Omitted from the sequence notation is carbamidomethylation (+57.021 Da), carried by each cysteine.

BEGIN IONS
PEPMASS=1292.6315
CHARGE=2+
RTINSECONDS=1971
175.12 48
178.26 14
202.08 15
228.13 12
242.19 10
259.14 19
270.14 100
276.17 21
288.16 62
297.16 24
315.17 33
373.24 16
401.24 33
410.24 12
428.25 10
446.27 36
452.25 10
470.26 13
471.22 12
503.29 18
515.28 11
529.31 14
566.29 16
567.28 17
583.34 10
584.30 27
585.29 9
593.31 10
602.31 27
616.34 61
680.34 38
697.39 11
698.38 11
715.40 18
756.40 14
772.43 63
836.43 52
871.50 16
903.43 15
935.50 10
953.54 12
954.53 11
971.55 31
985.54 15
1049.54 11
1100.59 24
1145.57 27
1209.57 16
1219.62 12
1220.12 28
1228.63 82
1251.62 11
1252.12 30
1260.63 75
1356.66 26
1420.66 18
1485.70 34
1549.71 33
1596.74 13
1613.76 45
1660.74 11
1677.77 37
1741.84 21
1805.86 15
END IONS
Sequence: SSIINSLKQEQM(+15.99)CNVGVSM(+15.99)GLTR
Assignment confidence: 99%
Other candidates: none found
Modifications: oxidation on M12 and oxidation on M19 | Calculated monoisotopic mass: 2583.2455 Da | Matched intensity: 72% | Backbone bonds with an ion: 17 of 22 | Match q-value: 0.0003 | Taxon: Homo sapiens | Measured neutral mass: 2583.248 Da | Order not shown by the fragments: S1-I3, K8-Q9, Q11-M12, G20-L21
Assignments: b3-H2O (270.14) | p-CH4SO(2+) (1260.63) | y8-CH4SO (772.43) | b3 (288.16) | y6-CH4SO (616.34) | y8 (836.43) | y1 (175.12) | y6 (680.34) | y15-CH4SO (1677.77) | y4 (446.27) | int. INS (315.17) | y14-CH4SO (1549.71) | b4 (401.24) | b9 (971.55) | b6-H2O (584.30) | b6 (602.31) | y11-CH4SO (1145.57) | b10 (1100.59) | int. INS-H2O (297.16) | y2 (276.17) | y2-NH3 (259.14) | b7 (715.40) | y13-CH4SO (1420.66) | y9-CH4SO (871.50) | y11 (1209.57) | a4 (373.24) | y10-CH4SO (985.54) | b16 (1805.86) | b16(2+) (903.43) | int. NS (202.08) | y5-CH4SO (529.31) | b9-H2O (953.54) | int. IN (228.13) | b5 (515.28) | b7-H2O (697.39) | y10 (1049.54) | b9-NH3 (954.53) | b7-NH3 (698.38) | y9 (935.50) | y5 (593.31) | int. SIIN (428.25) | int. LK (242.19) | b6-NH3 (585.29)

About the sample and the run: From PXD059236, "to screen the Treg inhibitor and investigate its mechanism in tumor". This sample is of Homo sapiens origin. Recorded for this sample: strain: HEK293T expressing RUNX1-Clu-Myc; genotype: overexpression of RUNX1-Clu-Myc; treatment: MG132 then Lanatoside C; dose: MG132 5 µM; time: MG132 1 h, then Lanatoside C 6 h. Proteolysis was carried out with trypsin. Spectra were acquired by HCD fragmentation; the instrument was Orbitrap Fusion Lumos.